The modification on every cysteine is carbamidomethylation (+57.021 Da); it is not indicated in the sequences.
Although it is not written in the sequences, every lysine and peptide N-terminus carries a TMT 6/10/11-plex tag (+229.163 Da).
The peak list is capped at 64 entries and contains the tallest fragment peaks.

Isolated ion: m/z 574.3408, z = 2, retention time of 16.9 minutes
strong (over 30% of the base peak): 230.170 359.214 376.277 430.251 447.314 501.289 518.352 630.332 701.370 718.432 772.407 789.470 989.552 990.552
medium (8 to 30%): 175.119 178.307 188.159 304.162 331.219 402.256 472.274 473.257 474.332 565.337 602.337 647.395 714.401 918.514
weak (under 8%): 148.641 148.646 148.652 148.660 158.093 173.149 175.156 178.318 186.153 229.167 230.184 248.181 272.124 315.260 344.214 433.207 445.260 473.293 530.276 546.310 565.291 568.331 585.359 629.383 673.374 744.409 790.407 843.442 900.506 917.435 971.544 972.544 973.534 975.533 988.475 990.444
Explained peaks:
376.277: y1 +K
447.314: y2 +A
518.352: y3 +A
647.395: y4 +E
718.432: y5 +A
789.470: y6 +A
359.214: b1 +E
430.251: b2 +A
501.289: b3 +A
630.332: b4 +E
701.370: b5 +A
772.407: b6 +A
629.383: y4-H2O
331.219: a1
402.256: a2
473.293: a3
602.337: a4
673.374: a5
744.409: a6
565.337: parent-H2O(2+)
272.124: AAE internal
230.170: whole tag
Candidates: {"EAAEAAK": "firm, 99%"}
Modifications: only the fixed ones
Formula: C44[13C]8H88N10[15N]2O16
Mass error: +1.8 ppm
Backbone bonds with an ion: 6 of 6
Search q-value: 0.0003
Measured neutral mass: 1146.667 Da

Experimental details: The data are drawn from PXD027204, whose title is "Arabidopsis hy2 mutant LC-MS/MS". Species sampled: Arabidopsis thaliana. The sample: strain: Col-4; material: seedlings; genotype: wild type; medium: half-strength Murashige and Skoog, 1% sucrose, agar; fraction: 5. Protein cleavage by trypsin. Setup: Orbitrap Fusion Lumos, HCD.